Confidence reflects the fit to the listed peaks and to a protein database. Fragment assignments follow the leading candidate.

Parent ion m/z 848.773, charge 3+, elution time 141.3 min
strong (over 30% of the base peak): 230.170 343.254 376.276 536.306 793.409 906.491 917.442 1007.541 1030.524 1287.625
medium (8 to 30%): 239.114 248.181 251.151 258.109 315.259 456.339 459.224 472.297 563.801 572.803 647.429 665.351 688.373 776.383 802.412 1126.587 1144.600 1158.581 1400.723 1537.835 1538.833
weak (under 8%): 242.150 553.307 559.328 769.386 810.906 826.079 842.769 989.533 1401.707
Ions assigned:
230.17  intact tag
239.11  HT internal
242.15  LQ internal
251.15  IH internal
258.11  QE internal
315.26  a1
343.25  b1
376.28  y1
472.30  b2
536.31  y2
559.33  b3
563.80  y7-H2O++
572.80  y7++
665.35  y3
688.37  b4
769.39  b11++
776.38  y4-NH3
793.41  y4
802.41  b5
810.91  b12-H2O++
842.77  precursor-H2O+++
906.49  y5
917.44  b6
989.53  y6-H2O
1007.54  y6
1030.52  b7
1126.59  y7-H2O
1144.60  y7
1158.58  b8
1287.63  b9
1400.72  b10
Top candidate: [+229.1629]-LESENDLQEIHTIQEC[+57.0215]K[+229.1629] (confidence 0.99)
Formula: C102[13C]8H180N26[15N]2O38S
Calculated mass: 2543.2943 Da
Share of listed intensity explained: 89%
Bond coverage: 16 of 16
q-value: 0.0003
Taxon: Homo sapiens
Measured neutral mass: 2543.297 Da
Residues whose order the peaks leave open: none

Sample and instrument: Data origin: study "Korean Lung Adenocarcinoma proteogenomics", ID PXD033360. Biological source: Homo sapiens. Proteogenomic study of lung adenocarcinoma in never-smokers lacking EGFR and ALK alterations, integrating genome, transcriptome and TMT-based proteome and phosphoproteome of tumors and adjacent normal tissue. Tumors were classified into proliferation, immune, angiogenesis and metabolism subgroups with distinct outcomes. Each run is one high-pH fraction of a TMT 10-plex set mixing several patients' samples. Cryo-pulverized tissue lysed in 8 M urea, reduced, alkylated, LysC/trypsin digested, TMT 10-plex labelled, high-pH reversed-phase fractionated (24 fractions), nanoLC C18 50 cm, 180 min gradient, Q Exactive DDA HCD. Conditions of this sample: material: lung tissue; clinical group: never-smoker lung adenocarcinoma without EGFR or ALK alteration; extract: tryptic peptides, high-pH reversed-phase fraction, global proteome; fraction: 15. Protein digestion was performed with trypsin. Acquired on Q Exactive with HCD.